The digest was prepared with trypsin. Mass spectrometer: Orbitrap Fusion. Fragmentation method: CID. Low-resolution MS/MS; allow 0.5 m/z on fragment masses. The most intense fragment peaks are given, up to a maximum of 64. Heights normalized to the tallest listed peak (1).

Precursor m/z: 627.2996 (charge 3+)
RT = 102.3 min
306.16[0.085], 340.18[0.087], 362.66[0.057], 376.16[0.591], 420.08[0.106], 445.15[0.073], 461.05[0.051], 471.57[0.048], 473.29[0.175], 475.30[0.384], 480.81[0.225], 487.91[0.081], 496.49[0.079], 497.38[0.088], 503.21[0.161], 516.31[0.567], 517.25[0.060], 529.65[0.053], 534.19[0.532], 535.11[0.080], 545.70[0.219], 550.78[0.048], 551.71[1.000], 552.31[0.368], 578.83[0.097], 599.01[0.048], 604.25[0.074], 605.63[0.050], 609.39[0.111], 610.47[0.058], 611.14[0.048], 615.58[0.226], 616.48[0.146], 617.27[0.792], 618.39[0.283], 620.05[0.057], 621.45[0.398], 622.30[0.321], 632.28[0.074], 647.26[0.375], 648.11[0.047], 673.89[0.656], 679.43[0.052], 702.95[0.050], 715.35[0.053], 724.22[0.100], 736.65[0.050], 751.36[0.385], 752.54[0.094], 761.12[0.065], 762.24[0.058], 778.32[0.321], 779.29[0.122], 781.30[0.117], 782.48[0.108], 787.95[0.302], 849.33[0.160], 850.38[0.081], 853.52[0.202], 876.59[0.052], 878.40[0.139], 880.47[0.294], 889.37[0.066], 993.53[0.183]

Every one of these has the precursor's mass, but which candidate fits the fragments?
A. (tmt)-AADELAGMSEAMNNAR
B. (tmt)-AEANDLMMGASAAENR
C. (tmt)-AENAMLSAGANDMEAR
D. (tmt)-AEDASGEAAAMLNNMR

(tmt)-AEDASGEAAAMLNNMR, choice D. The number of matched b and y ions is 2 for A, 2 for B, 2 for C and 12 for D.

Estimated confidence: firm
Ion assignments: y_2 = 306.16, y_3 = 420.08, y_4 = 534.19, y_5 = 647.26, y_6 = 778.32, y_7 = 849.33, b_7 = 889.37, b_8(2+) = 480.81, b_9(2+) = 516.31, b_10(2+) = 551.71, b_11(2+) = 617.27, b_12(2+) = 673.89, b_14(2+) = 787.95, b_15(2+) = 853.52, y_15-H2O(2+) = 781.30, p-H2O(3+) = 621.45, y_4+i = 535.11, y_5+i = 648.11, y_6+i = 779.29, y_7+i = 850.38